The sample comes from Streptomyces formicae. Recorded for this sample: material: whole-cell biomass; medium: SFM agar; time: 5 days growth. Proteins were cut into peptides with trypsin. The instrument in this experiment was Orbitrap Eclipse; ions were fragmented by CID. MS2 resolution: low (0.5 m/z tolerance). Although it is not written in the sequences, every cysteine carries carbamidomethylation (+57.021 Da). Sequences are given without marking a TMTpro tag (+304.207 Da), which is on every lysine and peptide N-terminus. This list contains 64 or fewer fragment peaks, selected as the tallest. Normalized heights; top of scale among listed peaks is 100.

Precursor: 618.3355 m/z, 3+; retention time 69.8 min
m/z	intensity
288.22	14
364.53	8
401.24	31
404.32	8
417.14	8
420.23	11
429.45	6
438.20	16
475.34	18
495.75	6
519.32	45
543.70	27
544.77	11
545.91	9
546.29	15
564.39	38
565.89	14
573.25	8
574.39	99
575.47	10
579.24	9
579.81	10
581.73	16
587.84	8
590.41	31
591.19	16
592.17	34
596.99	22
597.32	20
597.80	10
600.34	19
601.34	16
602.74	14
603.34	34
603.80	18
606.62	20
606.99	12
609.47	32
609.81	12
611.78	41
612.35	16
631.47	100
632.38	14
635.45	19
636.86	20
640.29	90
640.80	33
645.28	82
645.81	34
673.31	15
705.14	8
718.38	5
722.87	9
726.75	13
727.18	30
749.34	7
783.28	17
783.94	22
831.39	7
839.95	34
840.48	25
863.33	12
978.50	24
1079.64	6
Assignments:
- y2, 288.22
- y3, 401.24
- y4, 564.39
- y5, 635.45
- y6, 749.34
- y8, 978.50
- y10^2+, 611.78
- y11^2+, 640.29
- b1, 404.32
- b2, 475.34
- b3, 574.39
- b4, 631.47
- b7^2+, 495.75
- b9^2+, 609.81
- b10^2+, 645.28
- b11^2+, 727.18
- b13^2+, 839.95
- b3 isotope, 575.47
- b4 isotope, 632.38
Candidates:
- VAVGPM(+15.99)DNNAYLLR (prob. 99%)
Calculated mass: 1851.9838 Da
Intensity explained: 47%
Bonds covered: 12 of 13
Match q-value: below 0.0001